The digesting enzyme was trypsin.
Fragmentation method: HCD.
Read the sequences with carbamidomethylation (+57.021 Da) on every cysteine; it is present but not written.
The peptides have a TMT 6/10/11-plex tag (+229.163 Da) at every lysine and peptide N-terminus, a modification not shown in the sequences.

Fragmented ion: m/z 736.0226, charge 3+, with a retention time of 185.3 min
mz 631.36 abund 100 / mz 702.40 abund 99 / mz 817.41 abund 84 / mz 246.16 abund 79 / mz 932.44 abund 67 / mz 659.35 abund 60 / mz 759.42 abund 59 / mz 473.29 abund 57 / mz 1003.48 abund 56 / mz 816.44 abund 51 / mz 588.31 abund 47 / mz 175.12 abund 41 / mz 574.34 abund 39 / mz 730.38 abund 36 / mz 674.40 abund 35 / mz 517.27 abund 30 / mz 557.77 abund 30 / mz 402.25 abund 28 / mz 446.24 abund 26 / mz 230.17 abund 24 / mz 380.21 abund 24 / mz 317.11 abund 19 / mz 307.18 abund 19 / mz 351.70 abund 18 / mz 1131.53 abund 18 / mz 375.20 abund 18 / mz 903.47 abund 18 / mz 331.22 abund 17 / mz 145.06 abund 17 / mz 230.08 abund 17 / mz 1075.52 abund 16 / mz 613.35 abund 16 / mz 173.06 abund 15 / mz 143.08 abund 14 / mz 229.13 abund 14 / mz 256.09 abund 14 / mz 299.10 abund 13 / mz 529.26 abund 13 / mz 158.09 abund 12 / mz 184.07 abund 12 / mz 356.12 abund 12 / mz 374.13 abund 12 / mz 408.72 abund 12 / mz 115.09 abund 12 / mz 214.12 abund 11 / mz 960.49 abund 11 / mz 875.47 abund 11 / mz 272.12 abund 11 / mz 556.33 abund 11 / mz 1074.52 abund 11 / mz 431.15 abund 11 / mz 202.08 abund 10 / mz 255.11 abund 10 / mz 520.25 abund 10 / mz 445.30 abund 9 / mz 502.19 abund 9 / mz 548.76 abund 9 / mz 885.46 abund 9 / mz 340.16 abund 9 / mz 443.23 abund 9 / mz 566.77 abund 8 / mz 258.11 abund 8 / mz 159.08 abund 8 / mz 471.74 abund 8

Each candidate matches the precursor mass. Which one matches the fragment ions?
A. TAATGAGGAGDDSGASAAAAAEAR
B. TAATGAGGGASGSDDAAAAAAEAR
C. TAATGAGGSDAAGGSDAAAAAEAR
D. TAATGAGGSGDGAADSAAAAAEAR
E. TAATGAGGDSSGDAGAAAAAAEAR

Option: D; peptide: TAATGAGGSGDGAADSAAAAAEAR.

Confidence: 0.99
Marked peaks:
175.12 → y1
246.16 → y2
375.20 → y3
446.24 → y4
517.27 → y5
588.31 → y6
659.35 → y7
730.38 → y8
817.41 → y9
932.44 → y10
1003.48 → y11
1074.52 → y12
1131.53 → y13
331.22 → b1
402.25 → b2
473.29 → b3
574.34 → b4
631.36 → b5
702.40 → b6
759.42 → b7
816.44 → b8
903.47 → b9
960.49 → b10
1075.52 → b11
158.09 → y1-NH3
229.13 → y2-NH3
556.33 → b4-H2O
613.35 → b5-H2O
885.46 → b9-H2O
445.30 → a3
674.40 → a6
875.47 → a9
115.09 → int. AA-CO
143.08 → int. AA
145.06 → int. GS
159.08 → int. TG
173.06 → int. GD
184.07 → int. GGS-H2O
202.08 → int. GGS
214.12 → int. AAA
230.08 → int. GDG
258.11 → int. AAD
272.12 → int. AAE
317.11 → int. GSGD
230.17 → tag ion